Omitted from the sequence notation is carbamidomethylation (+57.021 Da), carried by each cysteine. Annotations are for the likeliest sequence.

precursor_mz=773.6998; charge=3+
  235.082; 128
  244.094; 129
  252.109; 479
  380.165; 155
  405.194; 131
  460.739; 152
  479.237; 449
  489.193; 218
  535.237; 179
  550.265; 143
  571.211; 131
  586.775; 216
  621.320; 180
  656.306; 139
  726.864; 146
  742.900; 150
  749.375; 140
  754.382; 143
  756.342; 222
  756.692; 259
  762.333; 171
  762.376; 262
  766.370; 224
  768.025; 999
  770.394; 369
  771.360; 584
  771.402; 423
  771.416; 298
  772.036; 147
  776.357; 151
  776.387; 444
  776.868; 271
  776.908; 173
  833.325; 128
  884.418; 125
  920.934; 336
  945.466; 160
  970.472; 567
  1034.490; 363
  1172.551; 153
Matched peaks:
535.237: y5
1172.551: y11
586.775: y11^2+
920.934: y19^2+
970.472: y20^2+
1034.490: y21^2+
252.109: b2
380.165: b3
479.237: b4
550.265: b5
621.320: b6
749.375: b8
776.868: y15-H2O^2+
235.082: b2-NH3
884.418: b18-NH3^2+
768.025: precursor-NH3^3+
Call: NHQVAAAGPSVDAPKEPDSGDEK
P(correct): 90%
Elemental formula: C96H151N29O38
Error: +0.0 ppm
Bond coverage: 8 of 22
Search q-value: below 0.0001
Neutral mass: 2318.078 Da

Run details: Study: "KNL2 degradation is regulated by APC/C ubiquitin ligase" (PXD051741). Sampled organism(s): Arabidopsis thaliana. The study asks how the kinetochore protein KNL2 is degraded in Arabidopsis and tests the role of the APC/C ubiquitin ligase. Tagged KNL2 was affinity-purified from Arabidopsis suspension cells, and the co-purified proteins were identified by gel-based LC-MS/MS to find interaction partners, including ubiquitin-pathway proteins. The sample: extract: IgG bead affinity purification, in-gel tryptic digest. Proteins were subjected to digestion with trypsin. The instrument used was maXis.